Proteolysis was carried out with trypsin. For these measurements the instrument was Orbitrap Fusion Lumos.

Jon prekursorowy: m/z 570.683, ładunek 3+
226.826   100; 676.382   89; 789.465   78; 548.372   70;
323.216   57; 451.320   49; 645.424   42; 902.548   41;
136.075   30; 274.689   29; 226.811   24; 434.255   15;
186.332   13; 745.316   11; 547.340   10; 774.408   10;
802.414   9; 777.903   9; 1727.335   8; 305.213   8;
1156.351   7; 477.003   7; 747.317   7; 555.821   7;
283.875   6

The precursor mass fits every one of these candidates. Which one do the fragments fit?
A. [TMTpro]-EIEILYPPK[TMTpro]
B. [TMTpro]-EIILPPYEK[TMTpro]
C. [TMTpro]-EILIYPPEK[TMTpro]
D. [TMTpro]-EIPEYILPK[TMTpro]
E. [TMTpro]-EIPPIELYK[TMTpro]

Answer: A, [TMTpro]-EIEILYPPK[TMTpro]. Matched b and y ions: 10 for A, 3 for B, 3 for C, 5 for D and 3 for E.

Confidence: confident
What each peak is: 136.075 = immonium Y, 274.689 = y2^2, 305.213 = tag ion, 323.216 = y3^2, 434.255 = b1, 451.320 = y1, 547.340 = b2, 548.372 = y2, 645.424 = y3, 676.382 = b3, 789.465 = b4, 902.548 = b5